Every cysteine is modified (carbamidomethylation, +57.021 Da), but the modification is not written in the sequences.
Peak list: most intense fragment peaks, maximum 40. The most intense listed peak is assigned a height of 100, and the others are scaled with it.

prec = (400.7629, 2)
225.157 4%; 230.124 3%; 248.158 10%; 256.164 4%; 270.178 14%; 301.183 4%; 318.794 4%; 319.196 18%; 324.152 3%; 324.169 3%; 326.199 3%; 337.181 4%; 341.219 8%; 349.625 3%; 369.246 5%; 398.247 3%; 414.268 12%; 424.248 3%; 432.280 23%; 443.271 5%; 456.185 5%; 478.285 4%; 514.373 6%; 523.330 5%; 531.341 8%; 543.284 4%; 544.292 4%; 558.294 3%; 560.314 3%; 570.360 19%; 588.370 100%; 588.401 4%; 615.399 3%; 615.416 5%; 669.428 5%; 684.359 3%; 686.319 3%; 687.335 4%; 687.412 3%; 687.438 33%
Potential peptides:
1. LVGVLATK (confident)
Chemical formula: C37H69N9O10
Calculated mass: 799.5167 Da
Intensity explained: 73%
Bonds covered: 6 of 7
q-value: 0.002
Protein match: Thiol:disulfide interchange protein DsbD (CCNA_00217, A0A0H3C693)
Species: Caulobacter vibrioides
Termini: one end was not made by the enzyme
Peak labels: y6 = 588.37, y7 = 687.44, y4 = 432.28, y6-H2O = 570.36, y3 = 319.20, b3 = 270.18, y4-H2O = 414.27, y2 = 248.16, int GVLA = 341.22, y5 = 531.34, y7-H2O = 669.43, b4 = 369.25, y3-H2O = 301.18, int VGV = 256.16

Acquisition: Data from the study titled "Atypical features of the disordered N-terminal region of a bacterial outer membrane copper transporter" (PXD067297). The sample analysed here came from Caulobacter vibrioides NA1000. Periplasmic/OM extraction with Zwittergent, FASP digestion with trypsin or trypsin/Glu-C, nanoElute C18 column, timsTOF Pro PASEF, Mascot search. Sample details: strain: NA1000; medium: PYE. Peptides were generated by digestion with trypsin. Recorded on timsTOF Pro.